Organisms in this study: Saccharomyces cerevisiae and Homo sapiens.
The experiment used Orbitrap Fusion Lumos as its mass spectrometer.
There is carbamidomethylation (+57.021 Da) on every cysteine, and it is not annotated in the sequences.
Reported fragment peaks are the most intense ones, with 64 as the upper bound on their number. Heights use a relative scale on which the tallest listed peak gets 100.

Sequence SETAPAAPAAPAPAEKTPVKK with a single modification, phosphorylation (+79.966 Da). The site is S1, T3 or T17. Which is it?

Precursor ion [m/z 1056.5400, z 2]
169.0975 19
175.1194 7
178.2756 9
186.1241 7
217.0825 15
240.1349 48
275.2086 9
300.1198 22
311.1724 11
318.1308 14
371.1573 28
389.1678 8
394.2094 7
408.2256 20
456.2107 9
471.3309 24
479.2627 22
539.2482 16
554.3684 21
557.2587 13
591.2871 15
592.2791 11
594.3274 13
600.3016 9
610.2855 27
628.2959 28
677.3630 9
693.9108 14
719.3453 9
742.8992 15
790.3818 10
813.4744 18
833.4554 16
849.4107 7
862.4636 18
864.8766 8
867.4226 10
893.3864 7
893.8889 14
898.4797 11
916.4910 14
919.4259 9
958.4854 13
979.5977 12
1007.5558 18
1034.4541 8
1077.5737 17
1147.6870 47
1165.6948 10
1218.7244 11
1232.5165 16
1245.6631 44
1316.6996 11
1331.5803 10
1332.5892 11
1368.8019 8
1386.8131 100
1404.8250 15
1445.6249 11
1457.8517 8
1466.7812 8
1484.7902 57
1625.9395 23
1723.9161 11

A fit to b7 at 628.2959, y11 at 1245.6631 and y14 at 1484.7902 is obtained with T17 and not with T3. The observation of b7 at 628.2959, y11 at 1245.6631 and y14 at 1484.7902 is consistent with T17 and inconsistent with S1. Modified at T17: SETAPAAPAAPAPAEKT(+79.97)PVKK.

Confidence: very strong
Fragment annotation:
* 169.10 = AP internal
* 217.08 = b2
* 240.13 = APA internal
* 275.21 = y2
* 300.12 = b3-H2O
* 311.17 = APAA internal
* 318.13 = b3
* 371.16 = b4-H2O
* 389.17 = b4
* 408.23 = PAAPA internal
* 471.33 = y4
* 479.26 = PAAPAA internal
* 539.25 = b6-H2O
* 554.37 = y5-H3PO4
* 557.26 = b6
* 594.33 = PAPAEK internal
* 600.30 = a7
* 610.29 = b7-H2O
* 628.30 = b7
* 693.91 = y14-H3PO4²⁺
* 742.90 = y14²⁺
* 813.47 = y17-H3PO4²⁺
* 849.41 = b10-H2O
* 862.46 = y17²⁺
* 867.42 = b10
* 979.60 = y9-H3PO4
* 1007.56 = precursor-H3PO4²⁺
* 1077.57 = y9
* 1147.69 = y11-H3PO4
* 1218.72 = y12-H3PO4
* 1245.66 = y11
* 1316.70 = y12
* 1386.81 = y14-H3PO4
* 1457.85 = y15-H3PO4
* 1466.78 = y14-H2O
* 1484.79 = y14
* 1625.94 = y17-H3PO4
* 1723.92 = y17